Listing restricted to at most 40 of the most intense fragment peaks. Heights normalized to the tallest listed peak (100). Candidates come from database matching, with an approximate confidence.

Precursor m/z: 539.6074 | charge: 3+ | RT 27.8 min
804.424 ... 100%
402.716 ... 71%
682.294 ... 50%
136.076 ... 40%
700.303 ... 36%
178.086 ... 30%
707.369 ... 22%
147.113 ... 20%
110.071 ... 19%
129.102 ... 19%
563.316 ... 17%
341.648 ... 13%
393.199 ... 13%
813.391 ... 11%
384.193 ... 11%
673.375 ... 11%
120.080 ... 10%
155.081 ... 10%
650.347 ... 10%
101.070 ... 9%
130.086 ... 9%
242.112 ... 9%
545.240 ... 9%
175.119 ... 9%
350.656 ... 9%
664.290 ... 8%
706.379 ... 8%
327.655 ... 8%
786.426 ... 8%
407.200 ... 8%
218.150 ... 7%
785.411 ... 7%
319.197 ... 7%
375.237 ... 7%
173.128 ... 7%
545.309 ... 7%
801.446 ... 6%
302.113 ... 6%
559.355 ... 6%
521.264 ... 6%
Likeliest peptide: [Acetyl]-YNDKHIPGSPFTAK
Certainty: very high
Alternative assignments: none
Modifications: acetylation on the N-terminus
Formula: C74H109N19O22
Monoisotopic mass: 1615.7995 Da
Matched intensity: 81%
Protein: Filamin-B (FLNB, O75369)
Protein positions: 1894-1907
Protein's organism: Homo sapiens
Neutral mass: 1615.800 Da
Residues whose order the peaks leave open: Y1-H5, P10-F11
Explained peaks: 110.071 [immonium H]; 120.080 [immonium F]; 129.102 [y(1)-H2O]; 130.086 [y(1)-NH3]; 136.076 [immonium Y]; 147.113 [y(1)]; 155.081 [internal PG]; 178.086 [a(1)]; 218.150 [y(2)]; 242.112 [internal PGS]; 302.113 [b(2)-H2O]; 319.197 [y(3)]; 341.648 [b(5)-H2O 2+]; 350.656 [b(5) 2+]; 402.716 [y(8) 2+]; 407.200 [b(6) 2+]; 545.240 [b(4)-H2O]; 545.309 [y(5)-H2O]; 563.316 [y(5)]; 650.347 [y(6)]; 682.294 [b(5)-H2O]; 700.303 [b(5)]; 707.369 [y(7)]; 804.424 [y(8)]; 813.391 [b(6)]

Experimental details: Material from Homo sapiens was analysed. Peptides were produced with trypsin as the protease. Precursor fragmentation: HCD.